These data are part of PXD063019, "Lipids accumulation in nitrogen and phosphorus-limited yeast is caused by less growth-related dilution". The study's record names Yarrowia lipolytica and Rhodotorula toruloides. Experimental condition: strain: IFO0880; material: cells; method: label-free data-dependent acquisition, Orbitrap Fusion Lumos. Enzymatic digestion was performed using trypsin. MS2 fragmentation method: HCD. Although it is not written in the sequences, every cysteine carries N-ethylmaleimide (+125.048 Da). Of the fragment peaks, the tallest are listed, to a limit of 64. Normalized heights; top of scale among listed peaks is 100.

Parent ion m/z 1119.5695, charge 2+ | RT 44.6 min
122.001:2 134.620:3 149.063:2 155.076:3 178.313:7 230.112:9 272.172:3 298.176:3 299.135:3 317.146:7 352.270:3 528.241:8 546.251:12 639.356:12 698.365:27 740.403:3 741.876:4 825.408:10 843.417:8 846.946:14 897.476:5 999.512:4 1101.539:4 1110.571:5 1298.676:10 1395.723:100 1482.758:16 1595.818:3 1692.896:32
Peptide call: TQSQTPLSPPTTTASTPAQAPR (prob. 99%)
Modifications: none
Molecular formula: C94H156N28O35
Explained intensity: 93%
Bond coverage: 12 of 21
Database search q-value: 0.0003
Source protein: Ubiquitin carboxyl-terminal hydrolase (FGENESH: predicted gene_4.117, A0A0K3CD58)
Residues: 389-410
Protein's organism: Rhodotorula toruloides
Observed mass: 2237.124 Da
Order taken from the database: T1-Q2, P10-T12, T13-S15, P17-A20, P21-R22
What each peak is: 230.112 (b2), 272.172 (y2), 298.176 (int PLS), 299.135 (b3-H2O), 317.146 (b3), 528.241 (b5-H2O), 546.251 (b5), 639.356 (y6), 698.365 (y14²⁺), 740.403 (y7), 741.876 (y15²⁺), 825.408 (b8-H2O), 843.417 (b8), 846.946 (y17²⁺), 897.476 (y18²⁺), 999.512 (y10), 1110.571 (precursor-H2O²⁺), 1298.676 (y13), 1395.723 (y14), 1482.758 (y15), 1595.818 (y16), 1692.896 (y17)